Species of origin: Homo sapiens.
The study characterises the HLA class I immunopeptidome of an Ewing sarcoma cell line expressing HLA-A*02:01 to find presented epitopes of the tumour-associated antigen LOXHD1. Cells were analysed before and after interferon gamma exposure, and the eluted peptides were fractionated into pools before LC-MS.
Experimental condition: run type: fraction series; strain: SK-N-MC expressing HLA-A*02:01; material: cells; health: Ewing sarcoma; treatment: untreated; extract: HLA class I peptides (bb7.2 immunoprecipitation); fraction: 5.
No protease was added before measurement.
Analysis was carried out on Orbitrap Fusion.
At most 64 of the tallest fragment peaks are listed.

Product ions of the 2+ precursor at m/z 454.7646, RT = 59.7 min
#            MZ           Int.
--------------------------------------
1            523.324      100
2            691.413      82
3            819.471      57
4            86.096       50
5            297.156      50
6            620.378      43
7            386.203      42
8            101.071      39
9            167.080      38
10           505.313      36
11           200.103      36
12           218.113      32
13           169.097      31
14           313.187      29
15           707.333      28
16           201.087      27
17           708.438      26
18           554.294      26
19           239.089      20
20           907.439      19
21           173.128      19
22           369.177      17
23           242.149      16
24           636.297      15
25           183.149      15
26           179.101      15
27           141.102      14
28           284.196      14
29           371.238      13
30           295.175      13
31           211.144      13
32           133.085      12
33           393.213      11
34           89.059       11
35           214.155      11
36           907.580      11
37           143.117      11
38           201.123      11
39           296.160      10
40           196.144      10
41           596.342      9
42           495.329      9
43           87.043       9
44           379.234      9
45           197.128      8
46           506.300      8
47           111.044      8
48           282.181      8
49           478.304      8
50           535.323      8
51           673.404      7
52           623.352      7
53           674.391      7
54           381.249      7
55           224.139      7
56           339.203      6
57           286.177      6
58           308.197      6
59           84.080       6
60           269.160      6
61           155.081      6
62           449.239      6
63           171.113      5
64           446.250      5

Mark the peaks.
523.32 b5, 691.41 b7, 819.47 b8, 86.10 L/I immonium, 297.16 int PAQ, 620.38 b6, 386.20 y4, 101.07 a1, 505.31 b5-18, 200.10 y2-18, 218.11 y2, 169.10 int AP, 313.19 b3, 201.09 y2-17, 369.18 y4-17, 242.15 b2, 183.15 int PL-28, 141.10 int AP-28, 295.18 b3-18, 211.14 int PL, 393.21 b4-17, 214.16 a2, 296.16 b3-17, 596.34 y6, 495.33 a5, 379.23 int APLP, 506.30 b5-17, 282.18 int LAP, 673.40 b7-18, 674.39 b7-17, 224.14 b2-18, 308.20 int PLP, 446.25 prec-17(2+)

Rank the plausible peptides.
QLAPLPAQA 90%

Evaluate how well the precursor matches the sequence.
Theoretical m/z = 454.7636, thus error = +2.1 ppm.

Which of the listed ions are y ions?
y2, y4 and y6.